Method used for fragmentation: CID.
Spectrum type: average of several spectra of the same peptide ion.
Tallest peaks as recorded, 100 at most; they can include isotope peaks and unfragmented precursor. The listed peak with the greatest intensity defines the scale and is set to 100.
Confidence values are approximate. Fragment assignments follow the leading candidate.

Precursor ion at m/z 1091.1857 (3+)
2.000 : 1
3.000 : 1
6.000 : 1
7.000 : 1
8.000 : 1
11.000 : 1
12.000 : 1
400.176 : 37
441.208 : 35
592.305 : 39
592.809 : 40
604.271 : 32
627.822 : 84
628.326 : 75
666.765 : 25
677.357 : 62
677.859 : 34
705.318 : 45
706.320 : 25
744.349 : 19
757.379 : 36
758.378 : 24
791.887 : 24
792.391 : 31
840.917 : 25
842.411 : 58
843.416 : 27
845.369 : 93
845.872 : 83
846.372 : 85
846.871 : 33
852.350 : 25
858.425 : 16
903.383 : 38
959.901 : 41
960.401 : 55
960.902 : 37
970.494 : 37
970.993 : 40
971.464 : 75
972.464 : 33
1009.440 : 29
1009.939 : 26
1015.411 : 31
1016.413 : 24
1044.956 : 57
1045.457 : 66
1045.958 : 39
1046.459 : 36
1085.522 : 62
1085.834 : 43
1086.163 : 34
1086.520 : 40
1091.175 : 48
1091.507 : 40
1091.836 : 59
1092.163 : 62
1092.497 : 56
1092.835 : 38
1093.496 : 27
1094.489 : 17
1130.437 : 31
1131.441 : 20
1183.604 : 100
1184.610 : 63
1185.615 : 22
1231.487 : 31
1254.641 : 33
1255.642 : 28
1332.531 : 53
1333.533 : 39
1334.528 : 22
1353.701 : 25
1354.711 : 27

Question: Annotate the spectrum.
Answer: 1183.60 (b11), 845.37 (y13²⁺), 846.37 (y13²⁺ M+2), 845.87 (y13²⁺ M+1), 1045.46 (y17²⁺ M+1), 1184.61 (b11 M+1), 1092.16 (parent³⁺ M+3), 1091.84 (parent³⁺ M+2), 842.41 (b8), 1044.96 (y17²⁺), 960.40 (y15²⁺ M+1), 1332.53 (y10), 1091.18 (parent³⁺), 705.32 (y5), 959.90 (y15²⁺), 1091.51 (parent³⁺ M+1), 1333.53 (y10 M+1), 1045.96 (y17²⁺ M+2), 960.90 (y15²⁺ M+2), 400.18 (internal AVND), 1046.46 (y17²⁺ M+3), 441.21 (y3), 1254.64 (b12), 846.87 (y13²⁺ M+3), 604.27 (y4), 1130.44 (y8), 1231.49 (y9), 1015.41 (y7), 1009.44 (y16²⁺), 1255.64 (b12 M+1), 843.42 (b8 M+1), 1354.71 (b13 M+1), 1009.94 (y16²⁺ M+1), 1353.70 (b13), 706.32 (y5 M+1), 852.35 (y6), 666.77 (y10²⁺), 1016.41 (y7 M+1), 1334.53 (y10 M+2), 1185.62 (b11 M+2), 1131.44 (y8 M+1)

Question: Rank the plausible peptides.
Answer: VALQSEDVELVAVNDPFITTDYM[Oxidation]TYM[Oxidation]FK
Probability correct: 99%
Lower-ranked matches: n/a

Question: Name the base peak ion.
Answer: The signal at m/z 1183.604 corresponds to b11, namely the first 11 residues (VALQSEDVELV), charge 1+.

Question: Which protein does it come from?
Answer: Glyceraldehyde-3-phosphate dehydrogenase 1, cytosolic (GAPC1, P08735), residues 21 to 48; it is shared, with other genes numbering 1.

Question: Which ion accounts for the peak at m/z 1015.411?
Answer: The peak at m/z 1015.411 is assigned to y7, which represents the last 7 residues (YMTYMFK), charge 1+.

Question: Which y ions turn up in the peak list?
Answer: y3, y4, y5, y6, y7, y8, y9, y10, y13, y15, y16 and y17.